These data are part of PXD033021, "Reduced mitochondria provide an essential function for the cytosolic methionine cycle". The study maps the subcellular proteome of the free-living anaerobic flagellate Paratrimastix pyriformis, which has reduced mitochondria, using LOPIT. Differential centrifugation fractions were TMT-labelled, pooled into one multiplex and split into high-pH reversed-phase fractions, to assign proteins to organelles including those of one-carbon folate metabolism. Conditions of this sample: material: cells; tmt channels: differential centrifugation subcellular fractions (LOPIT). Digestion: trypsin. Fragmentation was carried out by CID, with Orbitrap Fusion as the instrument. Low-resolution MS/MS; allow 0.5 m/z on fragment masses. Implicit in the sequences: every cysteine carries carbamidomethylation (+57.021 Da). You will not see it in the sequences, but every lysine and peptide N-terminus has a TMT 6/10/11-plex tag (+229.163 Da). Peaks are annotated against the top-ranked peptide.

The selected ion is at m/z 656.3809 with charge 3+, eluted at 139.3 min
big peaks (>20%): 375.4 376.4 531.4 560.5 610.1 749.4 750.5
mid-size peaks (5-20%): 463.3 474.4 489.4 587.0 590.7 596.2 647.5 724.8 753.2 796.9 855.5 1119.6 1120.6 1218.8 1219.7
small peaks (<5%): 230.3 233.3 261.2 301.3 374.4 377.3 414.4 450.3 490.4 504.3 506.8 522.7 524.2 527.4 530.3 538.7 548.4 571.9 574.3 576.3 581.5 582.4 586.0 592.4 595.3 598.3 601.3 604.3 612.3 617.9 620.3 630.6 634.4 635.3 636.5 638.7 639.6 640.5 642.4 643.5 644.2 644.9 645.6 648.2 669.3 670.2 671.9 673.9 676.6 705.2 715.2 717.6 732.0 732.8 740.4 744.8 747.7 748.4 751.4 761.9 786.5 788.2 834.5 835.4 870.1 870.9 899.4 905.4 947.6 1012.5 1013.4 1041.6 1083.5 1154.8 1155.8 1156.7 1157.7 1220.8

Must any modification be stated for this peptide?
None.

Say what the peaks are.
y_1 +K = 376.4 | y_2 +I = 489.4 | y_4 +PY = 749.4 | y_4++ = 375.4 | b_5 = 834.5 | b_6 +I = 947.6 | b_6++ = 474.4 | b_8 +DG = 1119.6 | b_8++ = 560.5 | b_9 +V = 1218.8 | b_9++ = 610.1 | b_12++ +PYI = 796.9 | a_2 = 450.3 | y_2 13C = 490.4 | y_4 13C = 750.5 | b_8 13C = 1120.6

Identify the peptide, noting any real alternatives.
FTIENIDGVPYIK (near certain)

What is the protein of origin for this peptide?
2'-phosphotransferase (PAPYR_717, A0ABQ8V0V5), residues 74 to 86.

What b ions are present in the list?
b5, b6, b8, b9 and b12.

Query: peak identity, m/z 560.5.
For m/z 560.5, the assignment is b_8++: the first 8 residues (FTIENIDG), charge 2+.

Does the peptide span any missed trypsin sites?
It has none.